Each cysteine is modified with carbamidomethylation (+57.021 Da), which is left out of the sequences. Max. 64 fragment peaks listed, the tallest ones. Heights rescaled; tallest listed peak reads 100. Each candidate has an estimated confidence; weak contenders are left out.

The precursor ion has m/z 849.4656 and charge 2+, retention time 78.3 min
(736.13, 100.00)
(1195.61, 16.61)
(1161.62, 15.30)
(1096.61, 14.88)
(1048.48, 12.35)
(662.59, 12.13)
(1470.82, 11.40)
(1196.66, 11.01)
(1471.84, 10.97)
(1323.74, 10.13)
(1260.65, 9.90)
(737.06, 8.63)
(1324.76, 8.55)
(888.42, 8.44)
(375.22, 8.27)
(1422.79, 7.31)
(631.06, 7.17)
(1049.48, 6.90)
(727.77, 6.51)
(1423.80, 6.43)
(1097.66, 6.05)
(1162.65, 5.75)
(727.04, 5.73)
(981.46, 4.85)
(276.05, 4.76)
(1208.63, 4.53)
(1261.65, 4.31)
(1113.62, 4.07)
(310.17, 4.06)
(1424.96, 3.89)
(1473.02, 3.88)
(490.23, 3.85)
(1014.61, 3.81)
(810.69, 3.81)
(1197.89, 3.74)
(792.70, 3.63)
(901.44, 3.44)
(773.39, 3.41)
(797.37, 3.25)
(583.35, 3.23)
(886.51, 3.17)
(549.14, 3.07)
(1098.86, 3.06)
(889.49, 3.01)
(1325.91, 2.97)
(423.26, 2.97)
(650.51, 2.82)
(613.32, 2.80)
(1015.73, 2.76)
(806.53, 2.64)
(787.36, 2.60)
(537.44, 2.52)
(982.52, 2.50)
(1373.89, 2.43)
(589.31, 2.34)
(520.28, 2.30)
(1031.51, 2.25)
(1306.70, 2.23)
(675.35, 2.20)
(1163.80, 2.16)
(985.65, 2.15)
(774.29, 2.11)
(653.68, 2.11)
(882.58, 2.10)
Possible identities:
1. NIPIVLCGNKVDVKE (99%)
Molecular formula: C74H128N20O23S
Monoisotopic mass: 1696.9182 Da
Precursor error: -0.9 ppm
Bond coverage: 10 of 14
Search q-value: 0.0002
From protein: GTP-binding nuclear protein spi1 (spi1, P28748)
Position in protein: 113-127
Residues the ladder does not order: N1-I2, P3-I4, G8-N9, K14-E15
Assignments:
| m/z | ion |
|---|---|
| 276.05 | y2 +KE |
| 375.22 | y3 +V |
| 490.23 | y4 +D |
| 589.31 | y5 +V |
| 888.42 | y8 +GNK |
| 1048.48 | y9 +C |
| 1161.62 | y10 +L |
| 1260.65 | y11 +V |
| 1470.82 | y13 +PI |
| 736.13 | y13++ |
| 537.44 | b5 |
| 650.51 | b6 +L |
| 981.46 | b9 +CGN |
| 1208.63 | b11 +KV |
| 1323.74 | b12 +D |
| 662.59 | b12++ |
| 1422.79 | b13 +V |
| 1031.51 | y9-NH3 |
| 520.28 | b5-NH3 |
| 1306.70 | b12-NH3 |
| 889.49 | y8 iso1 |
| 982.52 | b9 iso1 |
| 1049.48 | y9 iso1 |
| 1162.65 | y10 iso1 |
| 1261.65 | y11 iso1 |
| 1324.76 | b12 iso1 |
| 1423.80 | b13 iso1 |
| 1471.84 | y13 iso1 |

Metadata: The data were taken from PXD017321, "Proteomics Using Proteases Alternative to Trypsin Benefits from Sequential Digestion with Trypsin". The biological material was derived from Schizosaccharomyces pombe OY26. Experimental condition: strain: oy26; material: whole cell lysate; extract: in-gel digest with GluC. Proteins were digested with Glu-C. Run on LTQ Orbitrap Elite, fragmented with CID. Fragment masses are of low resolution, good to about 0.5 m/z.